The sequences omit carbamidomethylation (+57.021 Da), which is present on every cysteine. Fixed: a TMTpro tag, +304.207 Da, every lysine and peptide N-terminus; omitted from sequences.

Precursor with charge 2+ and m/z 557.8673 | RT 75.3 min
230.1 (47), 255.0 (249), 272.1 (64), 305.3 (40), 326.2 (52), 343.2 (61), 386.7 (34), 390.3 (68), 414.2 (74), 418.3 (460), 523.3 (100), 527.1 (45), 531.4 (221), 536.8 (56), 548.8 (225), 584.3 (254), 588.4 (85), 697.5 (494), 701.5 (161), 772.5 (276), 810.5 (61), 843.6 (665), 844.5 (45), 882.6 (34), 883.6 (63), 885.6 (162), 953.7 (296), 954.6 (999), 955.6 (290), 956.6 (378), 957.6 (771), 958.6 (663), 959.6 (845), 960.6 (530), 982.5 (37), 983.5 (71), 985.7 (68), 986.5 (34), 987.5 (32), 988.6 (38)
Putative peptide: LLGLAAPR
Match confidence: 99%
Modifications: only the fixed ones; Elemental formula: C45[13C]7H92N12[15N]2O12; Error: +0.5 ppm; Intensity explained: 35%; Backbone bonds with an ion: 6 of 7; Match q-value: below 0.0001; Source protein: N-formylglutamate deformylase (KY5_4140, A0A291QC61); Species: Streptomyces formicae; Neutral mass: 1113.720 Da; Residues the ladder does not order: P7-R8
Fragment matches:
* 843.6 = b6
* 697.5 = y7
* 418.3 = b1
* 772.5 = b5
* 584.3 = y6
* 548.8 = precursor-18^2+
* 531.4 = b2
* 701.5 = b4
* 588.4 = b3
* 414.2 = y4
* 390.3 = a1
* 272.1 = y2
* 343.2 = y3
* 326.2 = y3-17
* 844.5 = b6 isotope

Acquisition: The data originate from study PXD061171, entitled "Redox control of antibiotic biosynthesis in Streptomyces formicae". In terms of species, the sample is from Streptomyces formicae. Sample conditions: material: whole-cell biomass; medium: SFM agar; time: 5 days growth. The proteins were cleaved with trypsin. The instrument in this experiment was Orbitrap Eclipse; ions were fragmented by CID. Low-resolution MS/MS; allow 0.5 m/z on fragment masses.